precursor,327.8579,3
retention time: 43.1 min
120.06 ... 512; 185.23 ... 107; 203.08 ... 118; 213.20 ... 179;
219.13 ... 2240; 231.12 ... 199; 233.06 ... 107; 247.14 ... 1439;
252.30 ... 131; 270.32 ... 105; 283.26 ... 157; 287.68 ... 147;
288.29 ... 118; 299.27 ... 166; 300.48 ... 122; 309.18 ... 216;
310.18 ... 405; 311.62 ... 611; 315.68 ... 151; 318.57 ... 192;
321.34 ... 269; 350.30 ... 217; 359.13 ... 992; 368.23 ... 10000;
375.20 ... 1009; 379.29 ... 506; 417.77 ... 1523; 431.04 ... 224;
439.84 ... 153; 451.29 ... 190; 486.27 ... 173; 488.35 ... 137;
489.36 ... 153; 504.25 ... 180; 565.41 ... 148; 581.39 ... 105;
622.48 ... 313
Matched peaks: 379.29 y3+ +SHK(+8), 622.48 y6+ +GSV, 311.62 y6++, 368.23 y7++ +L, 417.77 y8++ +V, 247.14 b2+ +FV, 359.13 y7-H2O++, 219.13 a2+
ID: FVLGSVSHK(+8) (confidence 99%)
PTMs: a heavy SILAC label on K9 | Elemental formula: C39[13C]6H72N10[15N]2O12 | Precursor error: -1.6 ppm | Matched intensity: 74% | Bond coverage: 4 of 8 | Taxon: Staphylococcus aureus | Order taken from the database: G4-V6, S7-K9

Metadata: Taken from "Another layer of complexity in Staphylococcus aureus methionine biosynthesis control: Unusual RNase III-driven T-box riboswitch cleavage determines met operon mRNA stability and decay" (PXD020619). This sample is of Staphylococcus aureus subsp. aureus str. Newman origin. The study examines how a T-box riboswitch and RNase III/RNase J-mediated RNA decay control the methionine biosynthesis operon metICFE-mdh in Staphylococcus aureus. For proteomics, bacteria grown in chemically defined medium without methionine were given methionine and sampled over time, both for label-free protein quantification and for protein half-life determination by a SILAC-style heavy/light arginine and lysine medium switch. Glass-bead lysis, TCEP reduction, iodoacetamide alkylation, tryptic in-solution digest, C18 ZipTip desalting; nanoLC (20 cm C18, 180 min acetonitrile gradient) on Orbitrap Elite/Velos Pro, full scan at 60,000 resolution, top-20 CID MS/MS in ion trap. For digestion, trypsin was used. Ion dissociation was performed by CID. Fragment masses are of low resolution, good to about 0.5 m/z.